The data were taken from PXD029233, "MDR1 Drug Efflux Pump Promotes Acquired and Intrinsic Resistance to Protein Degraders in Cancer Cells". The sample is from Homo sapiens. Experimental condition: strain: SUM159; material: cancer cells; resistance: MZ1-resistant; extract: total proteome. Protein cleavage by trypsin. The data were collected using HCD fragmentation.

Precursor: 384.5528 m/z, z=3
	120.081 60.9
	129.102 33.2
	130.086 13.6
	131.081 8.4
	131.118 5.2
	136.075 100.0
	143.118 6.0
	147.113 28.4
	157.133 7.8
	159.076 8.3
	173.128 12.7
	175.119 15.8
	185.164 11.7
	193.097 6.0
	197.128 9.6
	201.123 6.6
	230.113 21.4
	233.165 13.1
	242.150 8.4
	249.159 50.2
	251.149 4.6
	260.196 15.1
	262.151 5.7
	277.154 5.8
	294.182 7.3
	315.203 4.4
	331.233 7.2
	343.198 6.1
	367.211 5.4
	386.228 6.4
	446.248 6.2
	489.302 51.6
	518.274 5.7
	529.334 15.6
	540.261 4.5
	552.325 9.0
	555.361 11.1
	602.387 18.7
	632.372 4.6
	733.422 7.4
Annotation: 147.113 [y1], 632.372 [y5], 733.422 [y6], 367.211 [y6^2+], 446.248 [y8^2+], 129.102 [y1-18], 130.086 [y1-17], 233.165 [a2], 120.081 [Imm-F]
Call: FISATDTIRK - 90%
Molecular formula: C51H86N14O16 | Calculated mass: 1150.6346 Da | Precursor error: +1.7 ppm | Neutral mass: 1150.637 Da | Order not fixed by the main ion series: F1-I2, S3-A4, D6-R9